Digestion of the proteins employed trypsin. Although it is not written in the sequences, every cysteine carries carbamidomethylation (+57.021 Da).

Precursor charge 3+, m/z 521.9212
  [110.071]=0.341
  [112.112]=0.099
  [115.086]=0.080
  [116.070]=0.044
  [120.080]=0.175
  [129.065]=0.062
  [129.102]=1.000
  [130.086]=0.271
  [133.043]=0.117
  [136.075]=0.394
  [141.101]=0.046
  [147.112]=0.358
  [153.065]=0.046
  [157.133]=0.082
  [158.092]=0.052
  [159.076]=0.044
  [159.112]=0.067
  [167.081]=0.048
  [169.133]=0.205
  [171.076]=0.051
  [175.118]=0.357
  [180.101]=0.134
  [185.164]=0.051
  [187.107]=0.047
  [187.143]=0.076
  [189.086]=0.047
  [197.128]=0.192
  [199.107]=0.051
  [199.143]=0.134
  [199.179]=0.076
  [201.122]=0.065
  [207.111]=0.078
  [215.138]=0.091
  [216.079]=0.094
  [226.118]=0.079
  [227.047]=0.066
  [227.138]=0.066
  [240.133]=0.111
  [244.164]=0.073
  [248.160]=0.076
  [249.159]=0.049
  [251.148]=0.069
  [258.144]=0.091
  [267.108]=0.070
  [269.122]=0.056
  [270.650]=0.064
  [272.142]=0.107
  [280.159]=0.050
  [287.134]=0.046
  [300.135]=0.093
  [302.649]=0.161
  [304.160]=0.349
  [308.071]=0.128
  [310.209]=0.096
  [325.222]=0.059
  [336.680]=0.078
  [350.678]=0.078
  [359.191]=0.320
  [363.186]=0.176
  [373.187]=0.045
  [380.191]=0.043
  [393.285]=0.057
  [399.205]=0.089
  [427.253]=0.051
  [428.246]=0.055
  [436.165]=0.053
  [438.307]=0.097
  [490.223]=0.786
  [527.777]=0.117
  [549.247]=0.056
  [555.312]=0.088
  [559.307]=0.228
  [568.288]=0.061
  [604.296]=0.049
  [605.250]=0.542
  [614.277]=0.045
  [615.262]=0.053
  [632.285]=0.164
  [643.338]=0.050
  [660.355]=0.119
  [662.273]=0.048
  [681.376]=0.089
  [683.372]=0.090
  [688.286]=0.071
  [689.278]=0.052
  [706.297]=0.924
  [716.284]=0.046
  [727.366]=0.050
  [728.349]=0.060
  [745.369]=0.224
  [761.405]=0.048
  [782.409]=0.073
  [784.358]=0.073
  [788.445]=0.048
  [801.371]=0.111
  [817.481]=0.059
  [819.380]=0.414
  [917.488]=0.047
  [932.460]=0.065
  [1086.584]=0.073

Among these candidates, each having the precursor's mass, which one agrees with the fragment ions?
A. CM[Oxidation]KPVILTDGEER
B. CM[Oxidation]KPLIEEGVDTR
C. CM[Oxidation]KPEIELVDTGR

Candidate A. b and y ions with a match: 12 for A, 4 for B and 5 for C.

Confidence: very high, 99%
Peak labels:
m/z 175.118: y1
m/z 304.160: y2
m/z 490.223: y4
m/z 605.250: y5
m/z 706.297: y6
m/z 819.380: y7
m/z 932.460: y8
m/z 308.071: b2
m/z 436.165: b3
m/z 632.285: b5
m/z 745.369: b6
m/z 373.187: b6(2+)
m/z 158.092: y1-NH3
m/z 287.134: y2-NH3
m/z 688.286: y6-H2O
m/z 801.371: y7-H2O
m/z 568.288: b5-CH4SO
m/z 614.277: b5-H2O
m/z 615.262: b5-NH3
m/z 681.376: b6-CH4SO
m/z 727.366: b6-H2O
m/z 728.349: b6-NH3
m/z 133.043: a1
m/z 604.296: a5
m/z 310.209: int. PVI
m/z 325.222: int. KPV
m/z 438.307: int. KPVI